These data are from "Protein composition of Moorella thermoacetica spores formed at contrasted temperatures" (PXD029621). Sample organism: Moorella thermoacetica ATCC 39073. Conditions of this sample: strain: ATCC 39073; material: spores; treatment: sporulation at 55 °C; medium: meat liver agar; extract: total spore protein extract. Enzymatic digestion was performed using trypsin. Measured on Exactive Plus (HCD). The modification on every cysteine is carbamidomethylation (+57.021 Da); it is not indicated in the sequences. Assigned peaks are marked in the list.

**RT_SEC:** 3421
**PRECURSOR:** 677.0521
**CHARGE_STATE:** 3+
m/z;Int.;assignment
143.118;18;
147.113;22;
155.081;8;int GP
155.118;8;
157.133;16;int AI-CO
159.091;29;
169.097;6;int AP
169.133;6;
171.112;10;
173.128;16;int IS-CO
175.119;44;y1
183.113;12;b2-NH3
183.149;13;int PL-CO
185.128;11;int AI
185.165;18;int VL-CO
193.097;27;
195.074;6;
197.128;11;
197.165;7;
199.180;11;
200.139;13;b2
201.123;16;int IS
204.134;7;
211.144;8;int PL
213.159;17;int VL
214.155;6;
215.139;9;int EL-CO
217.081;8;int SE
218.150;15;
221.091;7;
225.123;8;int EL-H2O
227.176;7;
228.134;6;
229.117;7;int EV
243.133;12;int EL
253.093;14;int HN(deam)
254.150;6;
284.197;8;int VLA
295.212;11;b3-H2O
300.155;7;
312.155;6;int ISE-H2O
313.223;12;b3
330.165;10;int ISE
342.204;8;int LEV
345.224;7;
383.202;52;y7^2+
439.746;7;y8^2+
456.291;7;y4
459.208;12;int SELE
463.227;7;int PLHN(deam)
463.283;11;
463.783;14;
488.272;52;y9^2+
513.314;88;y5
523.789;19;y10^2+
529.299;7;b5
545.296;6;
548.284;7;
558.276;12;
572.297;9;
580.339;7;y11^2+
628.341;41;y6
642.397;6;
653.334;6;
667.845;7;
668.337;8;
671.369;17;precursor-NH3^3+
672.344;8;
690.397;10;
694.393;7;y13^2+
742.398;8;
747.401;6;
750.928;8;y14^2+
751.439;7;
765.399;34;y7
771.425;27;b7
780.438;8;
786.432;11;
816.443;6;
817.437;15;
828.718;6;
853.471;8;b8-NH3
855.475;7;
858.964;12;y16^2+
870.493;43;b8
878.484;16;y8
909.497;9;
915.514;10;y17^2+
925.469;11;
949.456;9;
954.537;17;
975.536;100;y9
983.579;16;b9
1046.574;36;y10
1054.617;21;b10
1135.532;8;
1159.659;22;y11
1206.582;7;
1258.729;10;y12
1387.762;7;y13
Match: KAISELEVLAPLHN(deam)GPALR (99%)
Elemental formula: C91H153N25O27 | Calculated monoisotopic mass: 2028.1368 Da | Precursor mass error: -1.1 ppm | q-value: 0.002 | From protein: Acetate kinase (ackA, Q2RJY3) | Protein positions: 110-128 | Organism: Moorella thermoacetica | Measured neutral mass: 2028.134 Da